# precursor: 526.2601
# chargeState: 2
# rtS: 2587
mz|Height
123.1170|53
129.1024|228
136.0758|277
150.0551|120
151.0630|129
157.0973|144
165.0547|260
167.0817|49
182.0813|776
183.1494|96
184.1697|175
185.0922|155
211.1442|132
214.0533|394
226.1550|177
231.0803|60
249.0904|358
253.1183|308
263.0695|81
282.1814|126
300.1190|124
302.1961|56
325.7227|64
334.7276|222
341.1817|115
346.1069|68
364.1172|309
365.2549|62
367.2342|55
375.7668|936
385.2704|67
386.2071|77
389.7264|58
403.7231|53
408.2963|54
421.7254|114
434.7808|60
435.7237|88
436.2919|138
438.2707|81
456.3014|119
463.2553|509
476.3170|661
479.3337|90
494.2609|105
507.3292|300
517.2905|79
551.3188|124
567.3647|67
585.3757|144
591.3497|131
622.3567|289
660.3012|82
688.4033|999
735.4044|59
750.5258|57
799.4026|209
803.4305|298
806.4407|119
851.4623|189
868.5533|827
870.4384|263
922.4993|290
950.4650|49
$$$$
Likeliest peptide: TM[Oxidation]DPKPLAY
Certainty: 99%
Formula: C47H74N10O15S
Calculated monoisotopic mass: 1050.5056 Da
Explained intensity: 46%
Source protein: Lysosomal cholesterol signaling protein (GPR155, Q7Z3F1)
Fragment matches:
136.0758 → imm(Y)
182.0813 → y1
185.0922 → b2-CH4SO
231.0803 → b2-H2O
249.0904 → b2
253.1183 → y2
282.1814 → int. PLA
300.1190 → b3-CH4SO
341.1817 → int. DPK
346.1069 → b3-H2O
364.1172 → b3
435.7237 → b8^2
436.2919 → int. PKPL
463.2553 → y4
494.2609 → prec-CH4SO^2
507.3292 → int. PKPLA
591.3497 → y5
688.4033 → y6
735.4044 → b7-CH4SO
799.4026 → b7
803.4305 → y7
806.4407 → b8-CH4SO
870.4384 → b8
950.4650 → y8

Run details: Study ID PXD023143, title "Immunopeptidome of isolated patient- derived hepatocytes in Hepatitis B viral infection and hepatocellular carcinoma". The sample analysed here came from Homo sapiens. Sample conditions: extract: HLA-I bound peptides (immunoprecipitation). Enzyme: none (no digestion step). The instrument in this experiment was Orbitrap Fusion Lumos; ions were fragmented by HCD.